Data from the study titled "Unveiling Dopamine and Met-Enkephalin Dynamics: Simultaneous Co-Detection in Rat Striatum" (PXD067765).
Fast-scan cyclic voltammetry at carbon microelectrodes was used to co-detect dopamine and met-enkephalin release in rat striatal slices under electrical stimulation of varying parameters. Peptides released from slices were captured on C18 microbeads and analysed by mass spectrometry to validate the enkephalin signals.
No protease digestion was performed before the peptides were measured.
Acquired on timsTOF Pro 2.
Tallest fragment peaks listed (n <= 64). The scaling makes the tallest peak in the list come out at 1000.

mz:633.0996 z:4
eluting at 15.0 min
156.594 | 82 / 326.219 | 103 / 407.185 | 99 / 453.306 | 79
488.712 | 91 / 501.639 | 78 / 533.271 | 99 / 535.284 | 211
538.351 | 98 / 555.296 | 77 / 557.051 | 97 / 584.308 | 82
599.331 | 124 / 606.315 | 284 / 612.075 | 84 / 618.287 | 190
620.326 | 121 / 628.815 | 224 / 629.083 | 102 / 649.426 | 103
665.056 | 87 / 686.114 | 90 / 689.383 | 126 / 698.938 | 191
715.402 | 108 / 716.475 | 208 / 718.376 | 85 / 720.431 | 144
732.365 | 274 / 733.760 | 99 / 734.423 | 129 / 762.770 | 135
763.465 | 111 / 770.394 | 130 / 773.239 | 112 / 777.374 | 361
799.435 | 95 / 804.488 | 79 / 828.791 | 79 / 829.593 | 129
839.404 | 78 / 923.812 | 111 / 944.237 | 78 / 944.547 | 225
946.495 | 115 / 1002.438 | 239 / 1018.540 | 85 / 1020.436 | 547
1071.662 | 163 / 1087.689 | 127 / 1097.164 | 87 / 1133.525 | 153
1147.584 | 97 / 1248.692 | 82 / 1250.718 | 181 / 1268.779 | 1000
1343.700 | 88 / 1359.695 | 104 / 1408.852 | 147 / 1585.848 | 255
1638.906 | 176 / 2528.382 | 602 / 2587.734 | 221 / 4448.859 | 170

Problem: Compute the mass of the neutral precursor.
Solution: 2528.369 Da [(m/z − 1.00728) × 4].

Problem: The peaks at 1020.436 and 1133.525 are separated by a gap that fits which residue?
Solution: Gap of 113.089 observed, consistent with residue mass 113.084 for leucine or isoleucine (L/I).

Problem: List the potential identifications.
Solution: {"NEFRAWTDIKPVKPIKAKPQY": "99%"}

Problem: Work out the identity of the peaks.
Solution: 407.19 (y3), 535.28 (y4), 606.32 (y5), 734.42 (y6), 944.55 (y8), 1268.78 (y11), 698.94 (y12^2+), 762.77 (y19^3+), 618.29 (b5), 1020.44 (b8), 1133.53 (b9), 1585.85 (b13), 599.33 (b15^3+), 804.49 (y14-NH3^2+), 1002.44 (b8-H2O)

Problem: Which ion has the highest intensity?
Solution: m/z 1268.779 is due to y11, that is, the last 11 residues (PVKPIKAKPQY), charge 1+.